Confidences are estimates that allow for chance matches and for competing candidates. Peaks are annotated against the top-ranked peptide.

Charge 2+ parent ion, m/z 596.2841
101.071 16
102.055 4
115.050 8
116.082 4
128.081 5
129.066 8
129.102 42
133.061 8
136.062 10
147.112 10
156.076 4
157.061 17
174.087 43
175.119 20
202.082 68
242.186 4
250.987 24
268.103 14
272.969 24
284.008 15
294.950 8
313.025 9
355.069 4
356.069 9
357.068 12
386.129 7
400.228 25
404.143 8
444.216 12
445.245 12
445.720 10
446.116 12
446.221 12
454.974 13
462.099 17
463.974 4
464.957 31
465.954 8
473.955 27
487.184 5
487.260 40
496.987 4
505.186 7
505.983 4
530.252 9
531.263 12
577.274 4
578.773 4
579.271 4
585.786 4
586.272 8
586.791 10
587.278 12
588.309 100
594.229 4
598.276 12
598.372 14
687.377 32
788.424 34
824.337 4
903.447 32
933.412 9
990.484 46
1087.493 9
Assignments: 175.119 [y(1) +R]; 400.228 [y(3) +PQ]; 487.260 [y(4) +S]; 588.309 [y(5) +T]; 687.377 [y(6) +V]; 788.424 [y(7) +T]; 903.447 [y(8) +D]; 990.484 [y(9) +S]; 202.082 [b(2) +NS]; 404.143 [b(4) +SD]; 505.186 [b(5) +T]; 530.252 [y(10)-H2O++]; 386.129 [b(4)-H2O]; 487.184 [b(5)-H2O]; 174.087 [a(2)]; 587.278 [precursor-H2O++]; 101.071 [immonium Q]
Ranked matches:
1. NSSDTVTSPQR (prob. 99%)
Mods: none; Monoisotopic mass: 1190.5527 Da; Error: +0.8 ppm; Intensity explained: 50%; Source protein: Proto-oncogene tyrosine-protein kinase Src (SRC, P12931); Organism: Homo sapiens

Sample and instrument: Species sampled: Homo sapiens. Sample conditions: extract: multidrug inhibitor bead kinase enrichment; method: 2 m monolithic silica-C18 column, Q Exactive. The technique used to fragment the peptides was HCD.